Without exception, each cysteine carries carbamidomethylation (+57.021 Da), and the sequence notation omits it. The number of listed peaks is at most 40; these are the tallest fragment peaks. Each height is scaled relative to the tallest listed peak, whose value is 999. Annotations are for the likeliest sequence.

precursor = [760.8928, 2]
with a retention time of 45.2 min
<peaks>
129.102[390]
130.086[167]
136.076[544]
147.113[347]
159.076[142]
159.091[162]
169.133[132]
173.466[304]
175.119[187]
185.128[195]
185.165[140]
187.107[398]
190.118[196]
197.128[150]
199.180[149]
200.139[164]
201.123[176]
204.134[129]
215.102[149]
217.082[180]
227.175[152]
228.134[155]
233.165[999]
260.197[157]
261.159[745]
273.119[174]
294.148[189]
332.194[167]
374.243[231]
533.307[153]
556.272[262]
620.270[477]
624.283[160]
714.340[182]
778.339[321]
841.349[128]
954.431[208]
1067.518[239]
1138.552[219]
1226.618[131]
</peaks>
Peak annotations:
y1: 147.113
y2: 294.148
y5: 620.270
y7: 778.339
b2: 261.159
b3: 374.243
y1-H2O: 129.102
y1-NH3: 130.086
y5-CH4SO: 556.272
y7-CH4SO: 714.340
a2: 233.165
Top candidate: FIIAANIGTPNDM(+15.99)K [highly likely, 90%]
Modified residues: oxidation on M13
Theoretical neutral mass: 1519.7705 Da
Precursor error: +0.4 ppm
Bond coverage: 6 of 13
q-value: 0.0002
Residues the ladder does not order: F1-I2, A4-I7, G8-T9, P10-D12

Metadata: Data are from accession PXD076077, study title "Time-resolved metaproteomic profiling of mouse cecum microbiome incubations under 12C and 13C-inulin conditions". Peptides were generated by digestion with trypsin. Which instrument and fragmentation? Orbitrap Fusion and HCD.